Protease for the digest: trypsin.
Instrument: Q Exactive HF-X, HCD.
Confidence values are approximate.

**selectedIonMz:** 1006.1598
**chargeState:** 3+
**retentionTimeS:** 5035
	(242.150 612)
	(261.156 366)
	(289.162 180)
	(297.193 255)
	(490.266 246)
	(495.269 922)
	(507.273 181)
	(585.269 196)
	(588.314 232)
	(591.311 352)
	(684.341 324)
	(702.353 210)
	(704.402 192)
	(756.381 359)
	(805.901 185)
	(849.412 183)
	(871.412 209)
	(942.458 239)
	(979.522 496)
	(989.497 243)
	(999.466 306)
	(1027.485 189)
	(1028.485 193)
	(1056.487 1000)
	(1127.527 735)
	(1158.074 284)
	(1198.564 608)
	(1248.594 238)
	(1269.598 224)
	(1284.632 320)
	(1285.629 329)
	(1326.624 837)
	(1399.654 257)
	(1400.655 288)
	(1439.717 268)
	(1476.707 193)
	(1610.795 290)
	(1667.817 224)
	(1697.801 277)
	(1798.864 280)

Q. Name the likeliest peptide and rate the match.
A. {"ALGMETVFANALTGSNLGAAAGGADFNPHNK": 0.99}

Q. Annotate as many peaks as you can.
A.
| m/z | ion |
|---|---|
| 261.156 | y2 |
| 495.269 | y4 |
| 756.381 | y6 |
| 871.412 | y7 |
| 999.466 | y9 |
| 1056.487 | y10 |
| 1127.527 | y11 |
| 1198.564 | y12 |
| 1269.598 | y13 |
| 1326.624 | y14 |
| 1439.717 | y15 |
| 1697.801 | y18 |
| 1798.864 | y19 |
| 1158.074 | y24 2+ |
| 242.150 | b3 |
| 702.353 | b7 |
| 849.412 | b8 |
| 585.269 | b6-H2O |
| 684.341 | b7-H2O |

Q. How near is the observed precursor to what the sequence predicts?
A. The error is +2.2 ppm, given a calculated m/z of 1006.1576.

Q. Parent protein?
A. glutamate dehydrogenase (NADP(+)) (GDH1, D8LK56), residues 191 to 221.

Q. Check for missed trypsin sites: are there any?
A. Count: 0.

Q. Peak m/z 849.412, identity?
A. At m/z 849.412 the ion is b8, which denotes the first 8 residues (ALGMETVF), charge 1+.